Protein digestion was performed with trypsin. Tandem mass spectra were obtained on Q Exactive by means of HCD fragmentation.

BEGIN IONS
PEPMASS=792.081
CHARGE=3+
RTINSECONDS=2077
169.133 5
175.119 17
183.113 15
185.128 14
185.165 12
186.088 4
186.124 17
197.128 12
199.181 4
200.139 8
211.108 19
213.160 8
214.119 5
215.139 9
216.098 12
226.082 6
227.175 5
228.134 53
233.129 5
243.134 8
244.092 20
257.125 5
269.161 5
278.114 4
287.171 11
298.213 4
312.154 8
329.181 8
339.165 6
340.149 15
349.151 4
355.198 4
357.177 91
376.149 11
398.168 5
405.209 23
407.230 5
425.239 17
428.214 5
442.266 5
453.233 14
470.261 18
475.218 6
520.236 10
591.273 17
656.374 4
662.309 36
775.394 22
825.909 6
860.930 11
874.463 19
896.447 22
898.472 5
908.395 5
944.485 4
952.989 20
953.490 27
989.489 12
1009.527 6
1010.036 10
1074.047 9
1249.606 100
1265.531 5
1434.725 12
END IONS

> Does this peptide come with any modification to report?
No modification to report.

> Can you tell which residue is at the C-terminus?
Arginine (R)

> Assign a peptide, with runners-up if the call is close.
LNEILAANTGKPYDVIAADTER (very strong)

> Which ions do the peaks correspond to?
1249.606	y11
357.177	b3
228.134	b2
662.309	y6
953.490	y18++ isotope
405.209	y3
775.394	y7
896.447	y17++
952.989	y18++
244.092	NE internal
211.108	b2-NH3
874.463	y8
470.261	b4
186.124	GK internal
591.273	y5
175.119	y1
340.149	b3-NH3
185.128	LA internal
453.233	b4-NH3
216.098	NT internal
1434.725	y13
185.165	VI-CO internal
989.489	y9
376.149	PYD internal
860.930	y16++
287.171	TGK internal
1010.036	y19++ isotope
520.236	y4
1074.047	y20++
215.139	EI-CO internal
213.160	VI internal
329.181	a3
243.134	EI internal
200.139	a2
339.165	b3-H2O
475.218	PYDV internal
1009.527	y19++
226.082	NE-H2O internal
227.175	IL internal
442.266	a4
257.125	AAN internal
269.161	TGK-H2O internal
199.181	IL-CO internal
298.213	ILA internal
186.088	AN internal

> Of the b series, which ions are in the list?
b2, b3 and b4.